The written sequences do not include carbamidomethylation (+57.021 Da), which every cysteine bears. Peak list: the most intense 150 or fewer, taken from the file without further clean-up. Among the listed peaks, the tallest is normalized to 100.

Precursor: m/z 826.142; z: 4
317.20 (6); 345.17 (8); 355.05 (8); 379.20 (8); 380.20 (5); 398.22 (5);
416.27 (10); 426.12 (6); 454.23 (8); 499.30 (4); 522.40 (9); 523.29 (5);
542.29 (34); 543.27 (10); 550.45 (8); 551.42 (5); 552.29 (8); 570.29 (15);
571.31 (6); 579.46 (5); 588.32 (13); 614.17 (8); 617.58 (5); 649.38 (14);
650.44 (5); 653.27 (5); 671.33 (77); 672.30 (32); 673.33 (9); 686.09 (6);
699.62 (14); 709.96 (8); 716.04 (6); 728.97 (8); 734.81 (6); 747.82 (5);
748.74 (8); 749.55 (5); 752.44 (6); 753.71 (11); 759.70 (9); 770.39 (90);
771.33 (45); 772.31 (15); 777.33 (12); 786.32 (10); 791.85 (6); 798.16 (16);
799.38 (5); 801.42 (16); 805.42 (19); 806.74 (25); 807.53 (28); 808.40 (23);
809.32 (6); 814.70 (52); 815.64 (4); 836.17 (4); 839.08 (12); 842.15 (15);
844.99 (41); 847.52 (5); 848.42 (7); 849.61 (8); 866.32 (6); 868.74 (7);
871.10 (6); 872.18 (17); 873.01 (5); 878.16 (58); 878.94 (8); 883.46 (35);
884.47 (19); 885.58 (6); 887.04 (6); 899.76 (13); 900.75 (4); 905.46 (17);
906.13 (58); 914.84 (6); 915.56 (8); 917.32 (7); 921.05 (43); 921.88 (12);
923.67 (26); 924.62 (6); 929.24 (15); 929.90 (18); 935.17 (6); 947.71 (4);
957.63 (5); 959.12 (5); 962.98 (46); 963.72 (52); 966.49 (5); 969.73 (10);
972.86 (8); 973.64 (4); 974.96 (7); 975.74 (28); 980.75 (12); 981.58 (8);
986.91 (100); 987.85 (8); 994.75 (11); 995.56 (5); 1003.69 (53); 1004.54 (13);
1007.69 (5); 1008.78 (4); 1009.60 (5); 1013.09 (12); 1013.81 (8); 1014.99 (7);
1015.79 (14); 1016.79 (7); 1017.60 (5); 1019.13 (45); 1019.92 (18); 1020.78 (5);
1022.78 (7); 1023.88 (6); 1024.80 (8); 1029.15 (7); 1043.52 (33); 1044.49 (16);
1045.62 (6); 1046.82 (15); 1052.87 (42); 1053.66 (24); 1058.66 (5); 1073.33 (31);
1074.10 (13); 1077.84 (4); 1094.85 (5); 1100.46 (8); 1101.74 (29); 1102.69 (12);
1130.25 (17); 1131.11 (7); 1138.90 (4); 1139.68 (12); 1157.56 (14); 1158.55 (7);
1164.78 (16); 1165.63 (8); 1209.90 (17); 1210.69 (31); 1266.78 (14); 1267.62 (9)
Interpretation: SSGLATAPAPGPERN[Deamidated]HATAEDLGGCLVEYMTK (55%) / SSGLATAPAPGPER[Deamidated]NHATAEDLGGCLVEYMTK (15%) / something unlisted (30%)
The peaks do not settle the modification site.
Peak labels (top candidate):
y3 379.20
y4 542.29
y5 671.33
y6 770.39
y7 883.46
y8 1043.52
y8²⁺ 522.40
y9 1100.46
y10 1157.56
y27³⁺ 962.98
b4 345.17
b5 416.27
b7 588.32
b22²⁺ 1073.33
b23²⁺ 1101.74
b24²⁺ 1130.25
b26²⁺ 1266.78
b26³⁺ 844.99
b27³⁺ 878.16
b28³⁺ 921.05
b30³⁺ 1019.13
b31³⁺ 1052.87
y5-H2O 653.27
b5-H2O 398.22
b6-H2O 499.30
b7-H2O 570.29
y4 M+1 543.27
b7-H2O M+1 571.31
y5 M+1 672.30
y6 M+1 771.33
y7 M+1 884.47
y8 M+1 1044.49
y10 M+1 1158.55

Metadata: Organism: Rattus norvegicus. Sample conditions: strain: Brown Norway; material: retina. Protease for the digest: trypsin. MS instrument: LTQ Orbitrap Velos. Fragment masses are of low resolution, good to about 0.5 m/z.